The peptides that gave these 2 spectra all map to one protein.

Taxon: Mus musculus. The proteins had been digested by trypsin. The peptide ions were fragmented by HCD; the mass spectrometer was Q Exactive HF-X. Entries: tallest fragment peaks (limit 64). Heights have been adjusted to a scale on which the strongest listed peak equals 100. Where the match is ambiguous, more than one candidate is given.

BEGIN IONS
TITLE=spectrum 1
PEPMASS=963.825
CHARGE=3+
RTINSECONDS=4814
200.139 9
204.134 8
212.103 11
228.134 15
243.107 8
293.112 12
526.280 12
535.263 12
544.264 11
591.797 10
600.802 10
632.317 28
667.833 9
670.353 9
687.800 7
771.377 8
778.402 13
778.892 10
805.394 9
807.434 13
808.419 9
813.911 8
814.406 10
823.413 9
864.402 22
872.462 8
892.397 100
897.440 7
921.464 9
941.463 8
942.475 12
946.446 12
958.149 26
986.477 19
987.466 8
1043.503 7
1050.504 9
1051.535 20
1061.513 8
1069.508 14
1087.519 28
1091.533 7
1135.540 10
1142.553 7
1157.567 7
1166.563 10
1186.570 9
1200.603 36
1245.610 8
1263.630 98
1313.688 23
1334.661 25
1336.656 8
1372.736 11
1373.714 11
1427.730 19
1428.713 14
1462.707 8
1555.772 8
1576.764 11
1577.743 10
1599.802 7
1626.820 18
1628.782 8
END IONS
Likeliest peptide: EFVRQYYTLLNQAPDMLHRFYGK (99%)
Ions assigned:
* 204.134 = y2
* 807.434 = y6
* 1051.535 = y8
* 526.280 = y8(2+)
* 1166.563 = y9
* 1263.630 = y10
* 632.317 = y10(2+)
* 1334.661 = y11
* 667.833 = y11(2+)
* 1462.707 = y12
* 1576.764 = y13
* 823.413 = b6
* 986.477 = b7
* 1087.519 = b8
* 544.264 = b8(2+)
* 1200.603 = b9
* 600.802 = b9(2+)
* 1313.688 = b10
* 1427.730 = b11
* 1555.772 = b12
* 778.402 = b12(2+)
* 1626.820 = b13
* 813.911 = b13(2+)
* 1245.610 = y10-H2O
* 805.394 = b6-H2O
* 1069.508 = b8-H2O
* 535.263 = b8-H2O(2+)
* 591.797 = b9-H2O(2+)
* 958.149 = precursor-NH3(3+)
* 200.139 = int LN-CO
* 228.134 = int LN
* 243.107 = int NQ
* 814.406 = b13(2+) 13C

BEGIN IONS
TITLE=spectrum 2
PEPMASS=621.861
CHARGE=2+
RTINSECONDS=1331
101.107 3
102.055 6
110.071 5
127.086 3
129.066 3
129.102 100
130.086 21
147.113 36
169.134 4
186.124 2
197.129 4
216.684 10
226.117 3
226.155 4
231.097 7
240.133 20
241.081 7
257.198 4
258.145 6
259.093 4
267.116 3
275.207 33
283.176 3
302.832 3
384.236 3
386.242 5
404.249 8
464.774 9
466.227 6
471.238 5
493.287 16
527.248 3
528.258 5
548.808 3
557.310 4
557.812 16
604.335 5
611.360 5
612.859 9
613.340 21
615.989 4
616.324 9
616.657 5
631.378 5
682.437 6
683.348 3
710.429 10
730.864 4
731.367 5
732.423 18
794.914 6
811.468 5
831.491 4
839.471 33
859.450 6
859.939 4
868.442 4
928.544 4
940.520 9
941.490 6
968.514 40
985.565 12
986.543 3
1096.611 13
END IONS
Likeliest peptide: GAVRLNVEEKK (99%)
Ions assigned:
* 147.113 = y1
* 275.207 = y2
* 404.249 = y3
* 129.066 = b2
* 384.236 = b4
* 611.360 = b6
* 710.429 = b7
* 839.471 = b8
* 968.514 = b9
* 1096.611 = b10
* 548.808 = b10(2+)
* 129.102 = y1-H2O
* 130.086 = y1-NH3
* 257.198 = y2-H2O
* 386.242 = y3-H2O
* 682.437 = a7
* 940.520 = a9
* 612.859 = precursor-H2O(2+)
* 101.107 = imm. K
* 102.055 = imm. E

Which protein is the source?
Ras GTPase-activating protein-binding protein 1 (G3bp1, P97855).

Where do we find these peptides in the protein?
EFVRQYYTLLNQAPDMLHRFYGK (14-36), GAVRLNVEEKK (402-412).

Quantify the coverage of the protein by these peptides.
covered=34; length=465 residues; coverage=7%